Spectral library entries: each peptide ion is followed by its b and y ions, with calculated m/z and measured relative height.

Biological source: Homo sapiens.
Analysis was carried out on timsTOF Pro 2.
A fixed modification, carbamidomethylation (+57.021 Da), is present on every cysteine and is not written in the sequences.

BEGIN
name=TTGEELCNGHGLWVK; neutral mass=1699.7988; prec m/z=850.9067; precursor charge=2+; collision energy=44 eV
m/e|rel_int|annotation
432.261|999|y3
545.345|943|y4
602.366|951|y5
631.293|278|b6
739.425|777|y6
791.324|531|b7
796.446|619|y7
910.489|721|y8
1070.520|516|y9
1099.447|579|b10
1183.604|468|y10
1269.553|761|b12
END

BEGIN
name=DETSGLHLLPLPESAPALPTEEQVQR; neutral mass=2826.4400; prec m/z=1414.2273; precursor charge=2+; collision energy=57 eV
m/e|rel_int|annotation
530.305|999|y4
603.262|247|b6
740.321|870|b7
853.405|692|b8
966.489|623|b9
1176.626|267|b11
1267.664|178|y11
END

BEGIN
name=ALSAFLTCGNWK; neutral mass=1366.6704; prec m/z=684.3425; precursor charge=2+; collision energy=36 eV
m/e|rel_int|annotation
343.198|908|b4
447.235|668|y3
490.266|753|b5
504.257|733|y4
603.350|999|b6
664.287|428|y5
765.335|714|y6
878.419|603|y7
1025.487|324|y8
1096.524|337|y9
1183.556|240|y10
END

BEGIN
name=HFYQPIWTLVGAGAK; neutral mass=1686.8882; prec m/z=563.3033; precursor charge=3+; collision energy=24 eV
m/e|rel_int|annotation
337.158|550|b5^2
393.700|599|b6^2
403.230|291|y5
448.198|270|b3
451.758|534|y9^2
486.740|385|b7^2
502.298|697|y6
537.264|446|b8^2
556.827|614|y11^2
576.257|999|b4
615.382|569|y7
673.309|264|b5
716.430|406|y8
735.880|475|b13^2
786.393|970|b6
902.509|633|y9
972.473|323|b7
1015.594|299|y10
1073.520|243|b8
1186.604|256|b9
END

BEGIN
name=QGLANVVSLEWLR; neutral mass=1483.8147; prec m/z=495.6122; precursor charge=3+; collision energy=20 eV
m/e|rel_int|annotation
358.708|296|y5^2
474.282|424|y3
583.320|639|b6
593.833|471|y10^2
603.325|679|y4
650.375|738|y11^2
682.388|302|b7
716.409|999|y5
769.420|505|b8
END

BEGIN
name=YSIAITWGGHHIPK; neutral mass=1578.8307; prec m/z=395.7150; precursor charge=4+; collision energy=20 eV
m/e|rel_int|annotation
364.187|853|b3
373.209|999|y7^2
435.224|767|b4
466.248|783|y8^2
516.772|929|y9^2
548.308|654|b5
745.410|664|y7
END